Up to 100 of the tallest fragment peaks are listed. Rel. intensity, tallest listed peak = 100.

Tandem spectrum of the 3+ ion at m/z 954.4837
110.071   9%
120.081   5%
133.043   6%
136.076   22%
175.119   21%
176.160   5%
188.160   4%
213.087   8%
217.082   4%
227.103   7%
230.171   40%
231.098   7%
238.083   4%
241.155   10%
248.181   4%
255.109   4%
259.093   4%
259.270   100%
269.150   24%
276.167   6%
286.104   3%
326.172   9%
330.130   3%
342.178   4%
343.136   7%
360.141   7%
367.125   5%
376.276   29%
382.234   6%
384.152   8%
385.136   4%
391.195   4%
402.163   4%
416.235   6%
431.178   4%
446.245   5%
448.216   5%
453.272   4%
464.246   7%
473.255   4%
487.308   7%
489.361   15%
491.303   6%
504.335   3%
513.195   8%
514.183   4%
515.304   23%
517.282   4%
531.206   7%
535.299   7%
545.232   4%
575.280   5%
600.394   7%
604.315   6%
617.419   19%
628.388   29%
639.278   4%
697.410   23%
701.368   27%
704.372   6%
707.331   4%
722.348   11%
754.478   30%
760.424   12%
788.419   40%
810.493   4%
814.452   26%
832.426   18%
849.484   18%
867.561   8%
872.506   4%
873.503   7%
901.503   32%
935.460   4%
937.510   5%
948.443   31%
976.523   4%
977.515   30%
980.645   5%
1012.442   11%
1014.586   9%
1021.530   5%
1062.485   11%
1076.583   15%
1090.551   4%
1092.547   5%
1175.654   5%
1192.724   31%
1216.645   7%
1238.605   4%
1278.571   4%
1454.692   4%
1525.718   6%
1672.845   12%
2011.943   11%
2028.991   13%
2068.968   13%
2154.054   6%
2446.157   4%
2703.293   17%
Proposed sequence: (+229.16)-SEASIDLEDRGYQFGDGIYEVIR (0.90)
Modified residues: a TMT 6/10/11-plex tag on the N-terminus
Elemental formula: C123[13C]4H194N31[15N]O43
Calculated mass: 2860.4082 Da
Error: +7.4 ppm
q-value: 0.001
Organism: Bacillus subtilis
Neutral mass: 2860.429 Da
Peaks accounted for: 120.08 -> F immonium, 136.08 -> Y immonium, 175.12 -> y1, 230.17 -> intact tag, 446.25 -> b2, 517.28 -> b3, 604.32 -> b4, 832.43 -> b6, 849.48 -> y7, 1021.53 -> y9, 1672.85 -> y14

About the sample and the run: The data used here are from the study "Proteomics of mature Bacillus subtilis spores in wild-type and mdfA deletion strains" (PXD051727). Sample organism: Bacillus subtilis PY79. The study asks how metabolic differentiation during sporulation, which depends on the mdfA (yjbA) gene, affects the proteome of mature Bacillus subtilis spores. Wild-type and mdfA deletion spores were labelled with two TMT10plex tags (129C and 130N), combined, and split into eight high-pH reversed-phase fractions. Recorded for this sample: strain: PY79; material: mature spores; extract: high pH reversed-phase peptide fraction; fraction: 2. Digested with trypsin. The peptides were measured on Orbitrap Fusion.